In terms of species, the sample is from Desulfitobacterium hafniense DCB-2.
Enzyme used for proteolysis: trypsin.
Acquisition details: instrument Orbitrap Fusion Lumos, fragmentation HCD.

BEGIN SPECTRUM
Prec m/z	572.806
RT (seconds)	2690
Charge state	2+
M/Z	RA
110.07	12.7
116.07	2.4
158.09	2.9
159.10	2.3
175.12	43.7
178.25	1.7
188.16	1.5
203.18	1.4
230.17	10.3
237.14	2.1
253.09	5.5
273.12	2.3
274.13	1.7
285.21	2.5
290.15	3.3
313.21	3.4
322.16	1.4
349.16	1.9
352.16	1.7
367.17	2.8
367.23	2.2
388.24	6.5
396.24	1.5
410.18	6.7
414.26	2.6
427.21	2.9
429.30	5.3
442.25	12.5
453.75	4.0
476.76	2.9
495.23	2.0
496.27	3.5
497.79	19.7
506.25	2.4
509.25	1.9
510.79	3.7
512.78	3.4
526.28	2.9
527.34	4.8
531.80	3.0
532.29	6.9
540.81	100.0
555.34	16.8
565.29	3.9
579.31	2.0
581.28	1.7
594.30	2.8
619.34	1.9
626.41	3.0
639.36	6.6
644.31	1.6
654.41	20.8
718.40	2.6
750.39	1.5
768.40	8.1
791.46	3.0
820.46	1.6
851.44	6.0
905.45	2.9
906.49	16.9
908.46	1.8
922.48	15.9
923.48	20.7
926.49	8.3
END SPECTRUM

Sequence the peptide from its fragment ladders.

With m/z 572.806 and charge 2+, the precursor has a neutral mass of 1143.597 Da.

Series: y; read from: C-terminus; start: water plus a proton (19.018):
y1 175.12: +156.10 = R
y2 290.15: +115.03 = D
y3 427.21: +137.06 = H
y4 526.28: +99.07 = V
y5 639.36: +113.08 = L/I
y6 768.40: +129.04 = E
Remainder from the last y ion to MH+: 376.20 = M(+15.99) with the terminal +229.16

The b series goes from the N-terminus, and its starting value is a proton (1.007):
b2 506.25: +505.24 = a mass that would fit E + M(+15.99), after taking off the terminal +229.16
b3 619.34: +113.09 = L/I
b4 718.40: +99.06 = V
Difference between MH+ less water and the last b ion: 408.19 = residues not identified by this step

Result: [TMT6plex]-M[Oxidation]EIVHDR, 1143.591 Da (calculated). Telling L from I takes more than these masses.

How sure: 0.99
Annotation: 110.07 -> imm(H), 158.09 -> y1-NH3, 175.12 -> y1, 230.17 -> whole tag, 273.12 -> y2-NH3, 290.15 -> y2, 352.16 -> internal-VHD, 410.18 -> y3-NH3, 427.21 -> y3, 442.25 -> b2-CH4SO, 506.25 -> b2, 509.25 -> y4-NH3, 526.28 -> y4, 540.81 -> parent-CH4SO²⁺, 555.34 -> b3-CH4SO, 619.34 -> b3, 639.36 -> y5, 654.41 -> b4-CH4SO, 718.40 -> b4, 750.39 -> y6-H2O, 768.40 -> y6, 791.46 -> b5-CH4SO, 906.49 -> b6-CH4SO